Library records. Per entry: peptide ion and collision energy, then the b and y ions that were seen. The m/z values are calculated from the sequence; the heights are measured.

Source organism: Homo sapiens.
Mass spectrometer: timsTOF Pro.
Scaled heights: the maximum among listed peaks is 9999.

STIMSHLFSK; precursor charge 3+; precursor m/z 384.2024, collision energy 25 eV
381.213 7128 y3
425.218 6337 y7++
494.297 9999 y4
631.356 6830 y5
718.388 9506 y6
849.429 5942 y7

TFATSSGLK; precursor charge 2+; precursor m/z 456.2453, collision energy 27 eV
404.250 7021 y4
491.282 4167 y5
508.240 9164 b5
592.330 4404 y6
663.367 9999 y7

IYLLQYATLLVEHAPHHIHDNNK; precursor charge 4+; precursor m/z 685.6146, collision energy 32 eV
261.156 7499 y2
277.155 9999 b2
390.239 7577 b3
490.226 7729 y4
591.792 8334 y10++
627.284 1590 y5
660.321 5683 y11++
724.843 7197 y12++
740.369 7348 y6
774.377 5605 y13++
794.445 5229 b6
830.919 5756 y14++
937.985 8183 y16++
973.503 4091 y17++
1000.541 5605 b17++
1055.035 2802 y18++
1111.539 3635 y9
1119.064 6513 y19++

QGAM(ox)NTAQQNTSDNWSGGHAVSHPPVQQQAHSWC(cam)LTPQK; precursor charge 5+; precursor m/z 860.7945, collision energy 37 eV
372.224 6893 y3
404.160 3939 b4
473.272 7274 y4
578.782 9851 y9++
619.250 3259 b6
818.346 5227 b8
932.466 2727 y7
946.405 2727 b9
952.975 9999 y16++
1019.498 6063 y8
1021.505 758 y17++
1156.557 3410 y9

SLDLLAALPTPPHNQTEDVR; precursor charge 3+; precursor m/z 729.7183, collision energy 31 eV
274.187 2527 y2
316.150 4277 b3
429.234 4382 b4
499.736 5566 y8++
542.318 7680 b5
548.263 5000 y9++
596.789 9999 y10++
613.356 4382 b6
684.393 5927 b7
695.839 4433 y12++
747.363 2268 y6
752.381 4123 y13++
787.900 6957 y14++
797.477 4794 b8
823.418 7885 y15++
861.406 2527 y7
879.960 6699 y16++
936.502 464 y17++
994.016 3506 y18++
1095.518 4277 y9
1192.571 3557 y10
1390.671 5410 y12